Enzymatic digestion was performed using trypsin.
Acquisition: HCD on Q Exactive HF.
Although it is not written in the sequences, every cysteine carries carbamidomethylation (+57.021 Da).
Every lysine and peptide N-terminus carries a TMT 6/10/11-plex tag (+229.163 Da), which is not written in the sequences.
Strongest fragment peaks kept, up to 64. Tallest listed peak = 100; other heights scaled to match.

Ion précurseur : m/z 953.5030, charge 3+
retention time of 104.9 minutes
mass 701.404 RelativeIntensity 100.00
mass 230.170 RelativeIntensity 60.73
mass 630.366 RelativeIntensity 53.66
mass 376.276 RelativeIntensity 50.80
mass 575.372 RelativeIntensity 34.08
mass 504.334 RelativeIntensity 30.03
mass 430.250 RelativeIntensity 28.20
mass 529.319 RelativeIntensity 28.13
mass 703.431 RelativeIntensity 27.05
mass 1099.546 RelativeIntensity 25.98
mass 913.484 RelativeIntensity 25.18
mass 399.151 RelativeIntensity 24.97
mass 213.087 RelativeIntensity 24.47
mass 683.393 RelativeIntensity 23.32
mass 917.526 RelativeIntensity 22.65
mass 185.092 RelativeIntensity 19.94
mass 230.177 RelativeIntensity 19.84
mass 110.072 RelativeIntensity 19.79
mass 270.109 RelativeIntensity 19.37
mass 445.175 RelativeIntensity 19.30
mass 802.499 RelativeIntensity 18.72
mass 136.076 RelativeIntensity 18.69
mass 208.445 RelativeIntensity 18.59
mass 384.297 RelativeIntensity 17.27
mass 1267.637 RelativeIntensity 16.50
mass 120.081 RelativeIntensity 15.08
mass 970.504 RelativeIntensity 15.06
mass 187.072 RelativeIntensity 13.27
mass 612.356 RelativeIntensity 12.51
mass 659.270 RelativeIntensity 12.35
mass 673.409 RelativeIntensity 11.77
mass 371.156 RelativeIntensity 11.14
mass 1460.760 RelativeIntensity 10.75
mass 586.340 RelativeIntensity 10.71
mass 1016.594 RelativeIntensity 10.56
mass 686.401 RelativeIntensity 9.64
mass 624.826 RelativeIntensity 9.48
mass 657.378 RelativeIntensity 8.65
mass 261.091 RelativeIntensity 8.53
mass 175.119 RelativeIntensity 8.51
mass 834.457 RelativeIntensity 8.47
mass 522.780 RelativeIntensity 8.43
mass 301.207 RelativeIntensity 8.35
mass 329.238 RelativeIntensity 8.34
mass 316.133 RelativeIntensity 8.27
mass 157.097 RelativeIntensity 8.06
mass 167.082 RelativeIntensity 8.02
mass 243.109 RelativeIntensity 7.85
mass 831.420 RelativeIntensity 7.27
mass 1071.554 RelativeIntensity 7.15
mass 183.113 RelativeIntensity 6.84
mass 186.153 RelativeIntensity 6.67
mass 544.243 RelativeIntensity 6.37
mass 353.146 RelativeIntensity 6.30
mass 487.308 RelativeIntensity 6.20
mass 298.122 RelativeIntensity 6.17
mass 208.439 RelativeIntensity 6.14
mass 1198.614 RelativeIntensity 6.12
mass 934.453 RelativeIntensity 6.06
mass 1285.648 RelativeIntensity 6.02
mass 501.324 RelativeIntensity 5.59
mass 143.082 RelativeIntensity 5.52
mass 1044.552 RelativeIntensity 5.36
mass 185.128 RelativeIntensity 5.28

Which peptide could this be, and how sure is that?
AEVTAPDGEVSLPSMEVDVQAQK
ID confidence: 0.99

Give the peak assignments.
701.404 b5, 230.170 tag ion, 630.366 b4, 376.276 y1, 575.372 y3, 504.334 y2, 430.250 b2, 529.319 b3, 703.431 y4, 1099.546 b9, 913.484 b7, 399.151 PDGE internal, 213.087 PD internal, 683.393 b5-H2O, 917.526 y6, 185.092 PS internal, 270.109 PDG internal, 445.175 PSME internal, 802.499 y5, 1267.637 b11-H2O, 970.504 b8, 187.072 GE internal, 612.356 b4-H2O, 659.270 PSMEVD internal, 673.409 a5, 1460.760 y11, 1016.594 y7, 686.401 y4-NH3, 261.091 ME internal, 301.207 b1, 316.133 PSM internal, 157.097 PS-CO internal, 167.082 PS-H2O internal, 1071.554 a9, 544.243 PSMEV internal, 487.308 y2-NH3, 298.122 PSM-H2O internal, 1198.614 b10, 1285.648 b11, 501.324 a3

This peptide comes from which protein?
Protein AHNAK2 (AHNAK2, Q8IVF2), residues 950 to 972.